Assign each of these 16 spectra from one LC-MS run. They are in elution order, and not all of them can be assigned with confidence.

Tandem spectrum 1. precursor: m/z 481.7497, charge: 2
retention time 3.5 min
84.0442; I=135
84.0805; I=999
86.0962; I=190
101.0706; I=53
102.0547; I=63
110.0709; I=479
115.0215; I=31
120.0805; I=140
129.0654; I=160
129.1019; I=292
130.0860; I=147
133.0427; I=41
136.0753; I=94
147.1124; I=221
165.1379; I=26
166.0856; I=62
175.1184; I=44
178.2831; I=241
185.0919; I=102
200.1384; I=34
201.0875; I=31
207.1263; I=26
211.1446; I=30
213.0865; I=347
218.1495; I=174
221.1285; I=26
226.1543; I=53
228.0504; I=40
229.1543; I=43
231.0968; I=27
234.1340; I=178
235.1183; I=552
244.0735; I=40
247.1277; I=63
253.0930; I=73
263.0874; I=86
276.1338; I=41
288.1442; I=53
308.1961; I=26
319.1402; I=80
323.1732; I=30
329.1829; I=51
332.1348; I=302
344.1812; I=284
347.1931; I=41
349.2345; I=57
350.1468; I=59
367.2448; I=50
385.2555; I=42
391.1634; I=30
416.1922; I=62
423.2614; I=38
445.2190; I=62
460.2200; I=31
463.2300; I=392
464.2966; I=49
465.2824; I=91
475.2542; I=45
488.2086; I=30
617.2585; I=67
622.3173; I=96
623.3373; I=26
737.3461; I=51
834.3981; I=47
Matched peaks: imm. E-H2O at 84.0442, imm. K-NH3 at 84.0805, imm. E at 102.0547, imm. F at 120.0805, y1-H2O at 129.1019, y1-NH3 at 130.0860, y1 at 147.1124, y2-H2O at 200.1384, y2 at 218.1495, b2 at 226.1543, b3-H2O at 323.1732, y3-H2O at 329.1829, y3 at 347.1931, y5 at 475.2542, y6 at 622.3173, y7 at 737.3461, y8 at 834.3981
Possible sequences:
1. KPDFGAEAK | strong

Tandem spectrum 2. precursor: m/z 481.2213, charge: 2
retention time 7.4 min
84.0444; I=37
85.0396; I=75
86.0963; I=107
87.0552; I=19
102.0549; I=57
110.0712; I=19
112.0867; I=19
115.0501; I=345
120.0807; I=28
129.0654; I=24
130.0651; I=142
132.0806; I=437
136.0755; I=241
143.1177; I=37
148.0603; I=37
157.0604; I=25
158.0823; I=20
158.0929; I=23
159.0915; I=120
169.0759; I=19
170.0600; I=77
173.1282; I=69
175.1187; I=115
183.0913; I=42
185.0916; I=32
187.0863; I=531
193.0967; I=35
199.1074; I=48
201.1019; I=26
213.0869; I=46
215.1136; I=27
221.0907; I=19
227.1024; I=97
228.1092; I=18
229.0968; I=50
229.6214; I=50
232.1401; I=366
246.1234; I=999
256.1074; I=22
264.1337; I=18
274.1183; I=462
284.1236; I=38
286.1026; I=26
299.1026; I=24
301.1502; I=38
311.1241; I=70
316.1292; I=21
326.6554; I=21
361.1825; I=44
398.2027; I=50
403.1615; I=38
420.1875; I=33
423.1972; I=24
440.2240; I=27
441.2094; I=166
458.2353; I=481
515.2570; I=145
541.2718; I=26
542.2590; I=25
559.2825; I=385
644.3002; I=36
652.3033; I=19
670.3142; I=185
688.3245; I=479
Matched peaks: imm. E-H2O at 84.0444, imm. E at 102.0549, imm. R-NH3 at 112.0867, y1-NH3 at 158.0929, imm. W at 159.0915, y1 at 175.1187, internal-TP at 199.1074, y2-NH3 at 215.1136, internal-PE at 227.1024, y4^2 at 229.6214, y2 at 232.1401, a2 at 246.1234, b2-H2O at 256.1074, b2 at 274.1183, internal-PEG at 284.1236, internal-WE at 316.1292, y3 at 361.1825, b3 at 403.1615, y4-H2O at 440.2240, y4-NH3 at 441.2094, y4 at 458.2353, y5-H2O at 541.2718, y5-NH3 at 542.2590, y5 at 559.2825, y6-H2O at 670.3142, y6 at 688.3245
Possible sequences:
1. SWETPEGR | very strong

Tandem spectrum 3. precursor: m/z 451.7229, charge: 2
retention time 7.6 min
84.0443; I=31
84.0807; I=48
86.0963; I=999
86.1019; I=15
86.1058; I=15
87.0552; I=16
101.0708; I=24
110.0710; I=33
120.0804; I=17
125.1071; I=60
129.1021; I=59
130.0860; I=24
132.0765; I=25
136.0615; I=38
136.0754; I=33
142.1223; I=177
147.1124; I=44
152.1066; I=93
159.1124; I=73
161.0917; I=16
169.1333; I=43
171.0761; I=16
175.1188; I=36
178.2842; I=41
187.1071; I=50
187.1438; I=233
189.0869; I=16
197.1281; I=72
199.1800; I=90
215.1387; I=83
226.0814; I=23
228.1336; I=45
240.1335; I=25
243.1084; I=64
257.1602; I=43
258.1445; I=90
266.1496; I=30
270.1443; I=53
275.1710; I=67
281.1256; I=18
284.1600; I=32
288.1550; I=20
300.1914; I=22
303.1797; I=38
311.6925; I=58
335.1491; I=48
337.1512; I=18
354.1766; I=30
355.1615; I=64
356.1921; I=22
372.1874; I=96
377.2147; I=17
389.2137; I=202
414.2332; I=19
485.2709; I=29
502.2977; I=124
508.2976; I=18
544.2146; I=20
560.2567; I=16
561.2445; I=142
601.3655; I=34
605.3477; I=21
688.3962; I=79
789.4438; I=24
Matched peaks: no ion series assigned
Possible sequences: no peptide assigned

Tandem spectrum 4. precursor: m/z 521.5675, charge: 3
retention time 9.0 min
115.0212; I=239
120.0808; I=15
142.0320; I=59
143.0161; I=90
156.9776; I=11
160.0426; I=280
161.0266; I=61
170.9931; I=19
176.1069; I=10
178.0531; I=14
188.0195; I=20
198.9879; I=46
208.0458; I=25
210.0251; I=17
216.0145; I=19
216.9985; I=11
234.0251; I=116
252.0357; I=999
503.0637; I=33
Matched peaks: no ion series assigned
Possible sequences: no confident match

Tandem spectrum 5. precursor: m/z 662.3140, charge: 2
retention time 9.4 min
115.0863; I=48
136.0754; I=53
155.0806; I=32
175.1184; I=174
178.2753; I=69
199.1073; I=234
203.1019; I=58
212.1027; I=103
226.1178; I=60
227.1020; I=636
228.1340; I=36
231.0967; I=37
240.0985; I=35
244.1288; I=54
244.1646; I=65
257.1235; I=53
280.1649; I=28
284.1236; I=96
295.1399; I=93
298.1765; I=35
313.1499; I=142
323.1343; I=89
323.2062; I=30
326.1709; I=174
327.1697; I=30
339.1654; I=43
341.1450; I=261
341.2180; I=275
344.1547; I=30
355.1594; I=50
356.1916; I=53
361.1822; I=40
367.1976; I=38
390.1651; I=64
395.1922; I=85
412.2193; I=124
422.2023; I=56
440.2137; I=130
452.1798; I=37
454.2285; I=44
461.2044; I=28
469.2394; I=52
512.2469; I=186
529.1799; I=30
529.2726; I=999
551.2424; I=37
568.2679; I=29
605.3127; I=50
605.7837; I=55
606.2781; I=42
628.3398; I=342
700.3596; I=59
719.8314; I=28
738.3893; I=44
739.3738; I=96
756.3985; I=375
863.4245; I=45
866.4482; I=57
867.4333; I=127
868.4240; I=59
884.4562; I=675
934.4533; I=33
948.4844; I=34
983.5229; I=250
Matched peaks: imm. Y at 136.0754, a2 at 199.1073, b2 at 227.1020, y2 at 244.1646, y3-H2O at 323.2062, y3 at 341.2180, b3 at 390.1651, b4 at 461.2044, y8 at 700.3596, y9 at 863.4245, y10 at 934.4533
Possible sequences:
1. PEYAYGSAGSPPK | very strong

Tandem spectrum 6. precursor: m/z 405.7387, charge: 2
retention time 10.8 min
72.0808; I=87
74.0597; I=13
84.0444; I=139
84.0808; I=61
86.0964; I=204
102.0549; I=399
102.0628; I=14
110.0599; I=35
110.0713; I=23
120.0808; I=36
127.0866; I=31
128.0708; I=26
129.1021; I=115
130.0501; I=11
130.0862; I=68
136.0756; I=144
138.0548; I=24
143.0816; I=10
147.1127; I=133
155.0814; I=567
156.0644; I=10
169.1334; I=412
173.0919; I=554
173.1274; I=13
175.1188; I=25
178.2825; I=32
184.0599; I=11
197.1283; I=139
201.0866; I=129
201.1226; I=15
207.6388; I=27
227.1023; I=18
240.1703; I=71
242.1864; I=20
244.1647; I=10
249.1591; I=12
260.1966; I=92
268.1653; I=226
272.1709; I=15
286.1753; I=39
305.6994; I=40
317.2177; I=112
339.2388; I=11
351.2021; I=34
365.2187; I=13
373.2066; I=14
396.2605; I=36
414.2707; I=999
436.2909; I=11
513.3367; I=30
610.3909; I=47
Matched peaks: imm. V at 72.0808, imm. E-H2O at 84.0444, imm. K-NH3 at 84.0808, imm. L/I at 86.0964, imm. E at 102.0549, internal-PG-CO at 127.0866, y1-H2O at 129.1021, y1-NH3 at 130.0862, y1 at 147.1127, internal-PG at 155.0814, internal-PV-CO at 169.1334, a2 at 173.0919, internal-PV at 197.1283, b2 at 201.0866, y4^2 at 207.6388, internal-EP at 227.1023, y2-H2O at 242.1864, y2 at 260.1966, internal-PGI at 268.1653, y6^2 at 305.6994, y3 at 317.2177, internal-PVPG at 351.2021, y4-H2O at 396.2605, y4 at 414.2707, y5 at 513.3367, y6 at 610.3909
Possible sequences:
1. AEPVPGIK | very strong

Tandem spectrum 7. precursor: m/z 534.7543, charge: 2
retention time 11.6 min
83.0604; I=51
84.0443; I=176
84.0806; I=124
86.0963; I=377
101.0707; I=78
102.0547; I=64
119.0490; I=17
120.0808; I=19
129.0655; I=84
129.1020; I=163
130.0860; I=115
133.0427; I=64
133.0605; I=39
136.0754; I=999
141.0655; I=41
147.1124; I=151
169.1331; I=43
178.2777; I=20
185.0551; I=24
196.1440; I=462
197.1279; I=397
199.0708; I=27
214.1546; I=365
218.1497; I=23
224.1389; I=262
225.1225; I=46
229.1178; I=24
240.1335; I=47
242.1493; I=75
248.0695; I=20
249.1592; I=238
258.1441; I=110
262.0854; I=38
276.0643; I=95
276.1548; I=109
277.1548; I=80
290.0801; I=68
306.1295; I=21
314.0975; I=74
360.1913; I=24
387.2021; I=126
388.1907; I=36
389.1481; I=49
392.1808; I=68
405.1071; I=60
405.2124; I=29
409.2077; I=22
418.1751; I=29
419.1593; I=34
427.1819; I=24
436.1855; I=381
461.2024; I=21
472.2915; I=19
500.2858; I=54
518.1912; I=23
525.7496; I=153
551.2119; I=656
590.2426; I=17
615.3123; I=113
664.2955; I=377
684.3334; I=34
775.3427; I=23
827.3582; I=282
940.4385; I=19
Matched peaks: imm. E-H2O at 84.0443, imm. K-NH3 at 84.0806, imm. L/I at 86.0963, a1 at 101.0707, imm. E at 102.0547, y1-H2O at 129.1020, y1-NH3 at 130.0860, imm. C(cam) at 133.0427, imm. Y at 136.0754, y1 at 147.1124, a2 at 214.1546, b2-H2O at 224.1389, b2-NH3 at 225.1225, internal-ID at 229.1178, b2 at 242.1493, internal-DC[Carbamidomethyl]-CO at 248.0695, internal-LY-CO at 249.1592, y2-H2O at 258.1441, internal-C[Carbamidomethyl]E-CO at 262.0854, internal-DC[Carbamidomethyl] at 276.0643, y2 at 276.1548, internal-LY at 277.1548, internal-C[Carbamidomethyl]E at 290.0801, b3-H2O at 387.2021, internal-IDC[Carbamidomethyl] at 389.1481, internal-YID at 392.1808, internal-DC[Carbamidomethyl]E at 405.1071, b3 at 405.2124, y3-H2O at 418.1751, y3-NH3 at 419.1593, y3 at 436.1855, b4-H2O at 500.2858, internal-IDC[Carbamidomethyl]E at 518.1912, precursor-H2O^2 at 525.7496, y4 at 551.2119, b5-H2O at 615.3123, y5 at 664.2955, b6-H2O at 775.3427, y6 at 827.3582, y7 at 940.4385
Possible sequences:
1. QLYIDC[Carbamidomethyl]EK | very strong

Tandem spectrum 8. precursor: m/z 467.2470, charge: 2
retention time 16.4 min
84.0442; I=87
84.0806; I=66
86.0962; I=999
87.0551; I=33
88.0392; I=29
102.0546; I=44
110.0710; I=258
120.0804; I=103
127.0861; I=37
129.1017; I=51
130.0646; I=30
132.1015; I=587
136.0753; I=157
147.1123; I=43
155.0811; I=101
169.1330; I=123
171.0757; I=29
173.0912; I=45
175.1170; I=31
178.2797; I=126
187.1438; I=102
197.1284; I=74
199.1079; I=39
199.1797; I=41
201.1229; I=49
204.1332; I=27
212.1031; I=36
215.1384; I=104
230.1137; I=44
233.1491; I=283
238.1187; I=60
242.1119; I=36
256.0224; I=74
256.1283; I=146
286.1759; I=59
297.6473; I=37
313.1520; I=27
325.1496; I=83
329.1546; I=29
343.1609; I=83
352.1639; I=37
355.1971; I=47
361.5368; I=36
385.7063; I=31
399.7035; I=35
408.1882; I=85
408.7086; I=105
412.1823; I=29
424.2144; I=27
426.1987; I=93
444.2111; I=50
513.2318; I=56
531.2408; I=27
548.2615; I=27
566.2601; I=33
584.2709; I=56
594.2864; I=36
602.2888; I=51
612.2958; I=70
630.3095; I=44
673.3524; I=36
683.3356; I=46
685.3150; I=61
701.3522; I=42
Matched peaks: imm. L/I at 86.0962, internal-PG-CO at 127.0861, y1 at 132.1015, internal-PG at 155.0811, a2 at 169.1330, internal-AT at 173.0912, b2 at 197.1284, y2-H2O at 215.1384, y2 at 233.1491, internal-PGT-H2O at 238.1187, internal-PGT at 256.1283, y3-H2O at 286.1759, internal-PGTS at 343.1609, b4 at 355.1971, b5-H2O at 424.2144, internal-PGTST at 444.2111, internal-PGTSTS at 531.2408, b7-H2O at 612.2958, b7 at 630.3095, a8 at 673.3524, b8-H2O at 683.3356, b8 at 701.3522
Possible sequences:
1. VPGTSTSATL | very strong

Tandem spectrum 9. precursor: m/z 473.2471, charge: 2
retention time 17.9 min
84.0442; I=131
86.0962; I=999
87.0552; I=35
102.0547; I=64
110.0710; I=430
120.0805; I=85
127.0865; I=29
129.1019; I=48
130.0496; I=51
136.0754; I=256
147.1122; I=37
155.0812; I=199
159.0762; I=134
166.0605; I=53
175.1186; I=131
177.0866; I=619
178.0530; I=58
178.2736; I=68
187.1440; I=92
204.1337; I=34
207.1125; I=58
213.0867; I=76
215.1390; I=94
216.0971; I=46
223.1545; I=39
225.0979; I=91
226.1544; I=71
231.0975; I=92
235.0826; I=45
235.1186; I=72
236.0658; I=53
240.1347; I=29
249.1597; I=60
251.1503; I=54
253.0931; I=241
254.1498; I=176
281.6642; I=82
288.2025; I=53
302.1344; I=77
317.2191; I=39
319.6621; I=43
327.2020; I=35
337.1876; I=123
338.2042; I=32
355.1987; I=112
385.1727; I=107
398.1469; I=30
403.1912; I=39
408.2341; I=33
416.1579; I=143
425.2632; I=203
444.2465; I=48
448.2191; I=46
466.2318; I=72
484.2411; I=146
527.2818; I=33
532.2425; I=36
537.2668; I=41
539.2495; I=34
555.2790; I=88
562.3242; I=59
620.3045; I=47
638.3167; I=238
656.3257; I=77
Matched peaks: no ion series assigned
Possible sequences: unassigned

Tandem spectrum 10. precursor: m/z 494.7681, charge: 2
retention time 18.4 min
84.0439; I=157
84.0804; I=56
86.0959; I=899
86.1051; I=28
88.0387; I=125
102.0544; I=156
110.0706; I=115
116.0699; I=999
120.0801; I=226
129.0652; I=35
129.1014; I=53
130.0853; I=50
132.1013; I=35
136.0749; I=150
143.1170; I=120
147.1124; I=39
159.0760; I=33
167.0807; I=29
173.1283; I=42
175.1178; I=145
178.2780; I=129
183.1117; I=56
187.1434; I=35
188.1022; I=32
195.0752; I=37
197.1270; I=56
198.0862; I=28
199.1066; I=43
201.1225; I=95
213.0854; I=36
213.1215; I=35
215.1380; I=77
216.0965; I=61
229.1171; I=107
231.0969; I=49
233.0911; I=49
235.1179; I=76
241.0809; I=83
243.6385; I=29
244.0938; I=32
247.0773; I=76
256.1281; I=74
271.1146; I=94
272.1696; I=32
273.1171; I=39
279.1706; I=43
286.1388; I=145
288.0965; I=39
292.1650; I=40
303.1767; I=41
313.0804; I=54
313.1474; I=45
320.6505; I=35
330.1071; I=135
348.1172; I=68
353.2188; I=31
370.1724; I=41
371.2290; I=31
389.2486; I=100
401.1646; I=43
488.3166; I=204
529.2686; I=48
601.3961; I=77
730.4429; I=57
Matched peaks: imm. E-H2O at 84.0439, imm. L/I at 86.0959, a1 at 102.0544, y1 at 175.1178, a2 at 231.0969, b2-H2O at 241.0809, y3 at 389.2486, y4 at 488.3166, y5 at 601.3961, y6 at 730.4429
Possible sequences:
1. EEEIVTLR | strong

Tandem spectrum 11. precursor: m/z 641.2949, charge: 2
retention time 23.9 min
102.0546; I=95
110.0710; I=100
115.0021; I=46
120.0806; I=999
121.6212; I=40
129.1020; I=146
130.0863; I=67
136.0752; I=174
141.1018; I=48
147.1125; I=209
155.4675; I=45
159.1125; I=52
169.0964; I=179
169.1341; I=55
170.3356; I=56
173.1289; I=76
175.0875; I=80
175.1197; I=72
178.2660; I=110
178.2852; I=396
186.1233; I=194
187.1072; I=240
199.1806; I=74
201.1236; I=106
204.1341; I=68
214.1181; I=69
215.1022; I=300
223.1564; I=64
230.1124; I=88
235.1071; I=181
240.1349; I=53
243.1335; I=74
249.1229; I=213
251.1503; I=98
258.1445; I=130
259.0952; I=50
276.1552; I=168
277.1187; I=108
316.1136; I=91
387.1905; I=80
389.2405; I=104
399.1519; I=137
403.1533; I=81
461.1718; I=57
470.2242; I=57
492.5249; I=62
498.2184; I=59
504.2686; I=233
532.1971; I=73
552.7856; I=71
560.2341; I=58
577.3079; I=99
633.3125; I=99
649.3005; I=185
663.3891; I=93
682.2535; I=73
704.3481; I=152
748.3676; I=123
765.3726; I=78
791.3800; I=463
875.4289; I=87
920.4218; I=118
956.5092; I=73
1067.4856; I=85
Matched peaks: imm. E at 102.0546, imm. F at 120.0806, y1-H2O at 129.1020, y1-NH3 at 130.0863, y1 at 147.1125, a2 at 187.1072, b2 at 215.1022, internal-LE at 243.1335, internal-FE-CO at 249.1229, y2-H2O at 258.1445, y2 at 276.1552, internal-FE at 277.1187, internal-AED at 316.1136, y7-H2O^2 at 387.1905, y3 at 389.2405, y4 at 504.2686, b5-H2O at 560.2341, y5 at 633.3125, y6 at 704.3481, y7 at 791.3800, y8 at 920.4218, y9 at 1067.4856
Possible sequences:
1. VDFESAEDLEK | very strong

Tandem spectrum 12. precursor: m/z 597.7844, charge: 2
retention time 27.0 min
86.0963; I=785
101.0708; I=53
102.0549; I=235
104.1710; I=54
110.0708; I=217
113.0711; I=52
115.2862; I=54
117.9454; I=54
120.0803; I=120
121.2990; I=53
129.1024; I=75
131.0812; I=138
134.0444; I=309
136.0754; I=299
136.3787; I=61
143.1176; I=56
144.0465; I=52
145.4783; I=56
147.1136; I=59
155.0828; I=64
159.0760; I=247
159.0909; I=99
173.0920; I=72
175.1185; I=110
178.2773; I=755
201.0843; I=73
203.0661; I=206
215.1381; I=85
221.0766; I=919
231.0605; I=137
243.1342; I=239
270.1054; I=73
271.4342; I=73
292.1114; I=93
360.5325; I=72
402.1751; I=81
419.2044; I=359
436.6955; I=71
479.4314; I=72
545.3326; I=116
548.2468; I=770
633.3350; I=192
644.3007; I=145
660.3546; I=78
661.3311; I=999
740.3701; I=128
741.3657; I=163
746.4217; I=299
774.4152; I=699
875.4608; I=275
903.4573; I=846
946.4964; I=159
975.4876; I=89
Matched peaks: imm. L/I at 86.0963, imm. E at 102.0549, imm. F at 120.0803, internal-AS-CO at 131.0812, y1 at 134.0444, internal-AS at 159.0760, y2-H2O at 203.0661, internal-EI-CO at 215.1381, y2 at 221.0766, internal-EI at 243.1342, y3 at 292.1114, b3-NH3 at 402.1751, b3 at 419.2044, b4 at 548.2468, a5 at 633.3350, b5-NH3 at 644.3007, b5 at 661.3311, a6 at 746.4217, b6 at 774.4152, a7 at 875.4608, b7 at 903.4573
Possible sequences:
1. RFDEILEASD | very strong

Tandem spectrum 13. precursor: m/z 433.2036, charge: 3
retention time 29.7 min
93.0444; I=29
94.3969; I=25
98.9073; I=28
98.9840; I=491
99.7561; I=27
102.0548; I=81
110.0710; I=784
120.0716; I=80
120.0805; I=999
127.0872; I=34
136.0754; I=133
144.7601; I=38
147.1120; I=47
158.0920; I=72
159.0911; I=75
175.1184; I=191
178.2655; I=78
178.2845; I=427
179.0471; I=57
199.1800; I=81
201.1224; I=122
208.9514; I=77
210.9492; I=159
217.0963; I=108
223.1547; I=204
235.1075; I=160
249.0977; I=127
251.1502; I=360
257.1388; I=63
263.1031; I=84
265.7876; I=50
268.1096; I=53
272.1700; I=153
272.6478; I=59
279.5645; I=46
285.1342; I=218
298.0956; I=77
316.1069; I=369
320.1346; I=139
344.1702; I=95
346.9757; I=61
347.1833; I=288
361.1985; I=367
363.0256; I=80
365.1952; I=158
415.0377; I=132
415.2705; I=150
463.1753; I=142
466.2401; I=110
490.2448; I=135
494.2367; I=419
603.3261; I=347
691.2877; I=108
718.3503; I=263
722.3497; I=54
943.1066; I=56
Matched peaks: imm. E at 102.0548, imm. H at 110.0710, imm. F at 120.0805, y1 at 179.0471, a2 at 223.1547, b2 at 251.1502, internal-FH-CO at 257.1388, internal-FH at 285.1342, y2-H2O at 298.0956, y2 at 316.1069, b3-H2O at 347.1833, b3 at 365.1952, y3 at 463.1753, a4 at 466.2401, b4 at 494.2367, y5 at 691.2877, b6 at 722.3497
Possible sequences:
1. HLNEIDLFHC[Carbamidomethyl] | very strong

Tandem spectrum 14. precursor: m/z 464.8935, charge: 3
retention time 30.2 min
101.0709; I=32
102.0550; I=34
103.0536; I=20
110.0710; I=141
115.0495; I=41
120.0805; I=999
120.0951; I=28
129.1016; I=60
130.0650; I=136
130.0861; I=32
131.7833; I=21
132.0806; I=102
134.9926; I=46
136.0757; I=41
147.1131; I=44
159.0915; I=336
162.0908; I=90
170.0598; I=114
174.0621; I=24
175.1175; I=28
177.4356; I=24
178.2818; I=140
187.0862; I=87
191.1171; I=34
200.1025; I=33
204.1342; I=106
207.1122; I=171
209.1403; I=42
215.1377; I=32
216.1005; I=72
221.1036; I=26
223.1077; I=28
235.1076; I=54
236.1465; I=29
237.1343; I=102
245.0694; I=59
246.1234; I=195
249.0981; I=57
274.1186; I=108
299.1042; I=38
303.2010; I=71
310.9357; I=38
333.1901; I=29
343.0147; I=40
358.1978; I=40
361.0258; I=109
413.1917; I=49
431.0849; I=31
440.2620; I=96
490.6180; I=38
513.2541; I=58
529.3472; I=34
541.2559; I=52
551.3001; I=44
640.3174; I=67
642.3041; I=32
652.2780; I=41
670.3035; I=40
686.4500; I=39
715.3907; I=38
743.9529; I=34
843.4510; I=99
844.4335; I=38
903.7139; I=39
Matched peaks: imm. Q at 101.0709, imm. E at 102.0550, imm. H at 110.0710, imm. F at 120.0805, y1-H2O at 129.1016, y1-NH3 at 130.0861, y1 at 147.1131, imm. W at 159.0915, y2 at 204.1342, a2 at 207.1122, internal-HV-CO at 209.1403, b2 at 235.1076, internal-HV at 237.1343, internal-SW-CO at 246.1234, internal-SW at 274.1186, y3 at 303.2010, y6^2 at 358.1978, internal-FQH at 413.1917, y4 at 440.2620, y6 at 715.3907, y8 at 843.4510
Possible sequences:
1. FSWEGAFQHVGK | strong

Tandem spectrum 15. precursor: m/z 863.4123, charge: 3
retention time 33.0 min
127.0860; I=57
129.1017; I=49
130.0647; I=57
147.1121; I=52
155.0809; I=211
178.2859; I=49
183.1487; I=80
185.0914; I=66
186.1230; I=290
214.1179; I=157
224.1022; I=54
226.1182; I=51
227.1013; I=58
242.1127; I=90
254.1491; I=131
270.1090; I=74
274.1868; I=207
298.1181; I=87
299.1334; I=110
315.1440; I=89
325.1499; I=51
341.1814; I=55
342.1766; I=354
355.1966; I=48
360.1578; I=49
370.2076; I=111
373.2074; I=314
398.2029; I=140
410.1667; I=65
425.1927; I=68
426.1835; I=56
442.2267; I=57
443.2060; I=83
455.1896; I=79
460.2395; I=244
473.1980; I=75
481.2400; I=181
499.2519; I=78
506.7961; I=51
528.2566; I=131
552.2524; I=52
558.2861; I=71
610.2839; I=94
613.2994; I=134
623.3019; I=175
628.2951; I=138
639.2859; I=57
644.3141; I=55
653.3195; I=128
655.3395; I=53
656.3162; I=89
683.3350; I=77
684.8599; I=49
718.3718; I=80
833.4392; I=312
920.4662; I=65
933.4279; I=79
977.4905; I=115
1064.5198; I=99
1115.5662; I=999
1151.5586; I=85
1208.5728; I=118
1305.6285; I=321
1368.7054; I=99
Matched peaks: y1-H2O at 129.1017, y1 at 147.1121, b3 at 355.1966, y11^2 at 684.8599, y8-NH3 at 1064.5198, y9-NH3 at 1151.5586, y11 at 1368.7054
Possible sequences:
1. KPEWQVERESISRLMQNYEK + a calcium ion in place of two protons (+37.947 Da) (site open) | weak

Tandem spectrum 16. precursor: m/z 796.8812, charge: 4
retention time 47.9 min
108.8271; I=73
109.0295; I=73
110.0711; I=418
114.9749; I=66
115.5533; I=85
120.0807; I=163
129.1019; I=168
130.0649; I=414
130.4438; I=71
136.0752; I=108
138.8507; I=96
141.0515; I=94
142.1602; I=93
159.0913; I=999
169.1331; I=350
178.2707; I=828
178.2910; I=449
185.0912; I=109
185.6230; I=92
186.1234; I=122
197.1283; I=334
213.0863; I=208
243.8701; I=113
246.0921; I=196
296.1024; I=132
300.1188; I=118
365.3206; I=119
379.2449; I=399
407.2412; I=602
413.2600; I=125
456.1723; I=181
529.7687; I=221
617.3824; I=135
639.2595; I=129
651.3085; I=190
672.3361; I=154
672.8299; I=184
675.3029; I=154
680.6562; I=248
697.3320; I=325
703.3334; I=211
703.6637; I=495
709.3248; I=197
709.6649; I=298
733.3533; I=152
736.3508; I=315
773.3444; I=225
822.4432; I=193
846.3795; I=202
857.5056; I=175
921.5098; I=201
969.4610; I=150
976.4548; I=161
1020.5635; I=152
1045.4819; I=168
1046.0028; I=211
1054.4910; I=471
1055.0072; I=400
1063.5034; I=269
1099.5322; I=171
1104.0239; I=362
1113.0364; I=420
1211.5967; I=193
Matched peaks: imm. H at 110.0711, imm. W at 159.0913, a4 at 379.2449, b4 at 407.2412, b10^2 at 529.7687, b6 at 617.3824, b18^3 at 651.3085, b12^2 at 672.3361, b20^3 at 709.3248, b20^3+i at 709.6649, y8-NH3 at 846.3795, b18^2 at 976.4548, b20-H2O^2 at 1054.4910, y20-H2O^2 at 1055.0072, b20^2 at 1063.5034, b21-H2O^2 at 1104.0239, b21^2 at 1113.0364
Possible sequences:
1. LGVHPLSC[Carbamidomethyl]HGWVLGEHGDSSVPVWSGMNVA | weak

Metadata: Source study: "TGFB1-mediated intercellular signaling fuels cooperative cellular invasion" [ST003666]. The sample was taken from Homo sapiens. Sample conditions: material: conditioned medium; strain: leader subpopulation. Digestion was done with trypsin. How were the spectra acquired? On Thermo Orbitrap Fusion Lumos Tribrid, using HCD.